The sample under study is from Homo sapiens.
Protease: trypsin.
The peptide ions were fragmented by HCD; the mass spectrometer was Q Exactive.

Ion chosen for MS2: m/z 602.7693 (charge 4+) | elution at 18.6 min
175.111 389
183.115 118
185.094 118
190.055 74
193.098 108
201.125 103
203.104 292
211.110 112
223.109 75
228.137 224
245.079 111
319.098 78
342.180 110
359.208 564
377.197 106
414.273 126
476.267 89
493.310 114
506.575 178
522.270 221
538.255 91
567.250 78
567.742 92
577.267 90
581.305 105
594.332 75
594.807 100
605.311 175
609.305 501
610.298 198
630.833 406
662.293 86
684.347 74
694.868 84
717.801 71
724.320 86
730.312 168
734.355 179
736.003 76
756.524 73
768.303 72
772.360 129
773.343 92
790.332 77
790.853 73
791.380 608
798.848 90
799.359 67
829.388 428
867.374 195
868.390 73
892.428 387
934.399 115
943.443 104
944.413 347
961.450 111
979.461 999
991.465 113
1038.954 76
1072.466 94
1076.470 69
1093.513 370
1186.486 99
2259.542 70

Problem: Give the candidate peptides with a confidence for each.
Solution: TTEDEVHIC[+57.0215]HNQDGYSYPSR (confidence 99%)

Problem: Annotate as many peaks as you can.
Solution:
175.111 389 a2
183.115 118 unknown
185.094 118 b2-H2O
190.055 74 unknown
193.098 108 unknown
201.125 103 unknown
203.104 292 b2
211.110 112 unknown
223.109 75 unknown
228.137 224 unknown
245.079 111 unknown
319.098 78 unknown
342.180 110 y3-NH3
359.208 564 y3
377.197 106 unknown
414.273 126 unknown
476.267 89 unknown
493.310 114 unknown
506.575 178 unknown
522.270 221 y4
538.255 91 unknown
567.250 78 unknown
567.742 92 unknown
577.267 90 unknown
581.305 105 unknown
594.332 75 unknown
594.807 100 unknown
605.311 175 unknown
609.305 501 y5
610.298 198 unknown
630.833 406 unknown
662.293 86 y11++
684.347 74 unknown
694.868 84 unknown
717.801 71 unknown
724.320 86 unknown
730.312 168 unknown
734.355 179 unknown
736.003 76 unknown
756.524 73 unknown
768.303 72 unknown
772.360 129 y6
773.343 92 unknown
790.332 77 b13++
790.853 73 unknown
791.380 608 unknown
798.848 90 y13++
799.359 67 unknown
829.388 428 y7
867.374 195 y14++
868.390 73 unknown
892.428 387 unknown
934.399 115 unknown
943.443 104 unknown
944.413 347 y8
961.450 111 unknown
979.461 999 unknown
991.465 113 unknown
1038.954 76 y17++
1072.466 94 y9
1076.470 69 unknown
1093.513 370 unknown
1186.486 99 unknown
2259.542 70 unknown

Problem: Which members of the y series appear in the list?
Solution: y3, y4, y5, y6, y7, y8, y9, y11, y13, y14 and y17.